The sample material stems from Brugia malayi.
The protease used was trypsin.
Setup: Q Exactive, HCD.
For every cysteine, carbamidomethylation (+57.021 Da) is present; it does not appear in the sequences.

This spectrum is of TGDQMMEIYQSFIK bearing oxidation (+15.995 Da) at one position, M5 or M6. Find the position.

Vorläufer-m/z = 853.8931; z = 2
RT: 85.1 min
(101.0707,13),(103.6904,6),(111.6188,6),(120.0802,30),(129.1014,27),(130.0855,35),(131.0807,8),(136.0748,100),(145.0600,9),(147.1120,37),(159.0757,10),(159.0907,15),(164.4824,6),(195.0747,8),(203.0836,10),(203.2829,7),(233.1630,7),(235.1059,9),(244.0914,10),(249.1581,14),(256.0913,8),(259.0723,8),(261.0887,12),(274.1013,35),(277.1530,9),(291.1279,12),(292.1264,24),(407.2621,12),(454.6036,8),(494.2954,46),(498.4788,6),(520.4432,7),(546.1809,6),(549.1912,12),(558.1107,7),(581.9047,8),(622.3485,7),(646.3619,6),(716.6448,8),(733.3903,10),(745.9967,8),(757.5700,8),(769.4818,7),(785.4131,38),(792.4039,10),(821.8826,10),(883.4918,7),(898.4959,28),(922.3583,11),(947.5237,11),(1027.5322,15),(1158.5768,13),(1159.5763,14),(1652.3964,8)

With the modification on M5 there is a fit to b5 at 549.1912 and y9 at 1158.5768; with it on M6 there is not. The location is M5: TGDQM(ox)MEIYQSFIK.

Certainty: 0.99
Assigned peaks:
101.0707  Imm-Q
120.0802  Imm-F
129.1014  y1-H2O
130.0855  y1-NH3
131.0807  a2
136.0748  Imm-Y
147.1120  y1
159.0757  b2
235.1059  int. SF
244.0914  int. DQ
249.1581  int. IY-CO
256.0913  b3-H2O
261.0887  int. ME
274.1013  b3
277.1530  int. IY
292.1264  int. YQ
407.2621  y3
494.2954  y4
549.1912  b5
622.3485  y5
785.4131  y6
821.8826  parent-CH4SO++
898.4959  y7
922.3583  b8
1027.5322  y8
1158.5768  y9
1159.5763  y9 iso1